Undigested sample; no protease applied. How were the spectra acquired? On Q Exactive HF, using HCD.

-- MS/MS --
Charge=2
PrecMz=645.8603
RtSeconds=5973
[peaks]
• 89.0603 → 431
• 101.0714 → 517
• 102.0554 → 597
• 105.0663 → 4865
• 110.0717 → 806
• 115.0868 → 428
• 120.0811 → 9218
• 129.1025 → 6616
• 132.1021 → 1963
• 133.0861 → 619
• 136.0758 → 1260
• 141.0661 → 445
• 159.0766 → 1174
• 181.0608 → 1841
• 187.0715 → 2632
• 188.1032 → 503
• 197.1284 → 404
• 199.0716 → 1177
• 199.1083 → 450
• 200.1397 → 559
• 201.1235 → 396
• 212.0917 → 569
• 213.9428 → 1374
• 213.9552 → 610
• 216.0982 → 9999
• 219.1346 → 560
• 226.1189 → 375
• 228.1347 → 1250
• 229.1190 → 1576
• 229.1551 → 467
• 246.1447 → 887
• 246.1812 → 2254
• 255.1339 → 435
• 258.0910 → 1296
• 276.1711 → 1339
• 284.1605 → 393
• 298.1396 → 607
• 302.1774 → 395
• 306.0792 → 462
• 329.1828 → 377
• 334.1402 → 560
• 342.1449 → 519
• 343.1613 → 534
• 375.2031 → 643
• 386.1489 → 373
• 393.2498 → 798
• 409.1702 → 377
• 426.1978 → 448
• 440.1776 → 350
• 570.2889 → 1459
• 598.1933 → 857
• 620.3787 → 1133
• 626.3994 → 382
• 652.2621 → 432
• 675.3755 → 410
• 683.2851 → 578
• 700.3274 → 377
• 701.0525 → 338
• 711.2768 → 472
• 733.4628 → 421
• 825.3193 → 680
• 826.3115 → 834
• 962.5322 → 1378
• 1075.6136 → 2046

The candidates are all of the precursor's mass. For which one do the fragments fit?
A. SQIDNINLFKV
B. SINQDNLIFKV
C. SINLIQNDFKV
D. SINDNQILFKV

Option: A; peptide: SQIDNINLFKV.

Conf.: 0.99
Ion assignments:
- 101.0714: Q immonium
- 120.0811: F immonium
- 188.1032: a2
- 199.0716: b2-NH3
- 216.0982: b2
- 229.1551: y2-NH3
- 246.1812: y2
- 302.1774: y5-NH3^2
- 329.1828: b3
- 343.1613: int IDN
- 375.2031: int NLF
- 393.2498: y3
- 426.1978: b4-H2O
- 620.3787: y5
- 733.4628: y6
- 962.5322: y8
- 1075.6136: y9